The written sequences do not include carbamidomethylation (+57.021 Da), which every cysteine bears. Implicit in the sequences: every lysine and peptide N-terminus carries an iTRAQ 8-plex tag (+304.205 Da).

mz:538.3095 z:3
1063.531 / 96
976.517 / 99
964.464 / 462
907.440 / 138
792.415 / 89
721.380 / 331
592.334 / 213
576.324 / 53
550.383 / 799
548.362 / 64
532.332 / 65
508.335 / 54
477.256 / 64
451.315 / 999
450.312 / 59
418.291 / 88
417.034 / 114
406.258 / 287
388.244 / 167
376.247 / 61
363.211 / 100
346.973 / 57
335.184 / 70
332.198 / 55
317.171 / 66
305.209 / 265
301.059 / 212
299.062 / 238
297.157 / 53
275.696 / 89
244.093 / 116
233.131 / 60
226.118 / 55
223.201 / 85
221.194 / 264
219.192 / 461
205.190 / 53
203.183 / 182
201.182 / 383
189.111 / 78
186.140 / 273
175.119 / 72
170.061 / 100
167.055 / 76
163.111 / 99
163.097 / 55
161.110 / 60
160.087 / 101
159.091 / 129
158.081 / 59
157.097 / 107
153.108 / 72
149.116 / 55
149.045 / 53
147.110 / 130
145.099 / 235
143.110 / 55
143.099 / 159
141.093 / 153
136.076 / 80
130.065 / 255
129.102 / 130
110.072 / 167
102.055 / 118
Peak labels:
  451.315 y1
  550.383 y2
  275.696 y2^2+
  406.258 b1
  592.334 b2
  721.380 b3
  792.415 b4
  907.440 b5
  964.464 b6
  1063.531 b7
  244.093 internal-ADG
  102.055 Imm-E
  159.091 Imm-W
  305.209 cleaved tag
Rank 1: TWEADGVVK
Estimated probability: 99%
Modifications: only the fixed ones | Monoisotopic mass: 1611.9082 Da | Intensity explained: 41%

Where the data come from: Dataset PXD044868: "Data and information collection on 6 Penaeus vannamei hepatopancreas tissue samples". Taxonomy: Penaeus vannamei. Recorded for this sample: material: hepatopancreas; treatment: white spot syndrome virus infection; time: 12 h post infection. Digestion: trypsin. Instrument for these spectra: Q Exactive HF.